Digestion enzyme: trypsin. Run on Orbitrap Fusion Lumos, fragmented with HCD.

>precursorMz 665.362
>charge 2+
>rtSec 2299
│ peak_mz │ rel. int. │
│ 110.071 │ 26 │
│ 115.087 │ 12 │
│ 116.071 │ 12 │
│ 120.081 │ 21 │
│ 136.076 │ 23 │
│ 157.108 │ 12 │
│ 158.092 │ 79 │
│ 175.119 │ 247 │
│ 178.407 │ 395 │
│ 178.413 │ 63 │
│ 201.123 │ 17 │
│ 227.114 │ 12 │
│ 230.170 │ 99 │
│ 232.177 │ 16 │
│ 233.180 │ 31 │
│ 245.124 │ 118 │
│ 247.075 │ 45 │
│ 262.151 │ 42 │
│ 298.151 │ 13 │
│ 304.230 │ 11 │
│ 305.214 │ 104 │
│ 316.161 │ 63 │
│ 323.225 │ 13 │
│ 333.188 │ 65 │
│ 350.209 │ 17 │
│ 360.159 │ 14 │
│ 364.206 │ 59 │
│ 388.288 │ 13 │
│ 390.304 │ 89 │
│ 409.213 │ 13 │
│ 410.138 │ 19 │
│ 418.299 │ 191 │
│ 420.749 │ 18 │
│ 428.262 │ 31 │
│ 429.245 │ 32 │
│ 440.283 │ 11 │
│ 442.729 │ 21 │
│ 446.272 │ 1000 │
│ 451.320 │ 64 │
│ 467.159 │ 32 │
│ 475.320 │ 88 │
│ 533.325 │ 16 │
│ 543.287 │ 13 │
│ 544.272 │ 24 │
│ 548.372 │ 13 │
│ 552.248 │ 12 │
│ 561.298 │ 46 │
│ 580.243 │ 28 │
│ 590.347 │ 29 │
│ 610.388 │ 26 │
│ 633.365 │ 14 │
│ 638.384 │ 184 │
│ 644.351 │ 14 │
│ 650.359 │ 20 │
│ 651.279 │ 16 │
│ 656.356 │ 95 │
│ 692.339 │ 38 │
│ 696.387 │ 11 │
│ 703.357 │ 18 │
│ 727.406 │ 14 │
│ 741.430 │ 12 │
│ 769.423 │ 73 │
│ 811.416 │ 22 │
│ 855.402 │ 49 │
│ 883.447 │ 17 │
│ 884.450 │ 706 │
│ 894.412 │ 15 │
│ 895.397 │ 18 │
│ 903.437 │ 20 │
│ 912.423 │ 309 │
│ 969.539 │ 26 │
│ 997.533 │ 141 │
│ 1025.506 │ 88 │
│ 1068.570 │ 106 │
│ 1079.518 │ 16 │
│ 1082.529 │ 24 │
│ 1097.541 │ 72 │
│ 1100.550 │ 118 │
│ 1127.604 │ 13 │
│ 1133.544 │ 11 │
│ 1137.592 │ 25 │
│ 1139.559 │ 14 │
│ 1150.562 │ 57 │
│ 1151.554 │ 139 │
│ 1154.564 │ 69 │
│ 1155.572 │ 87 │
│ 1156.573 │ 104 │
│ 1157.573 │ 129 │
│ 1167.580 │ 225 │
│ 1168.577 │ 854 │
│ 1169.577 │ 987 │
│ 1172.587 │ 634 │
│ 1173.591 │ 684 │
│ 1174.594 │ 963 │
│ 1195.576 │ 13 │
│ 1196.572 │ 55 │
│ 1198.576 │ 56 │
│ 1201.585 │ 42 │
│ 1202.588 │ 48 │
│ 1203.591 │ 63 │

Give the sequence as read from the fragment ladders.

For the precursor at m/z 665.362 in charge state 2+, the neutral mass is 1328.709 Da.

With water plus a proton (19.018) as the starting point, the y ladder from the C-terminus reads:
y1 175.119: +156.101 = R
y2 262.151: +87.032 = S
y3 333.188: +71.037 = A
y4 446.272: +113.084 = L/I
y5 561.298: +115.026 = D
y6 692.339: +131.041 = M
y7 855.402: +163.063 = Y
y8 912.423: +57.021 = G
From the last y ion up to MH+: 417.29 = L/I with the terminal +304.21

b ions: N-terminus first, starting mass one proton (1.007):
b1 418.299: +417.292 = L/I with the terminal +304.21
b2 475.320: +57.021 = G
b3 638.384: +163.064 = Y
b4 769.423: +131.039 = M
b5 884.450: +115.027 = D
b6 997.533: +113.083 = L/I
b7 1068.570: +71.037 = A
The last b ion falls 243.14 short of MH+ minus water, which corresponds to a gap consistent with R + S

The matched peptide is (tmtpro)-LGYMDLASR, calculated mass 1328.708 Da. The mass differences alone cannot distinguish L from I.

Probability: 99%
Assignments:
  136.076 imm Y
  157.108 y1-H2O
  158.092 y1-NH3
  175.119 y1
  245.124 y2-NH3
  262.151 y2
  305.214 intact tag
  316.161 y3-NH3
  333.188 y3
  360.159 int MDL
  390.304 a1
  410.138 int YMD
  418.299 b1
  428.262 y4-H2O
  429.245 y4-NH3
  446.272 y4
  467.159 int GYMD
  475.320 b2
  543.287 y5-H2O
  544.272 y5-NH3
  561.298 y5
  610.388 a3
  638.384 b3
  656.356 prec-H2O²⁺
  692.339 y6
  741.430 a4
  769.423 b4
  855.402 y7
  884.450 b5
  894.412 y8-H2O
  895.397 y8-NH3
  912.423 y8
  969.539 a6
  997.533 b6
  1068.570 b7
  1137.592 b8-H2O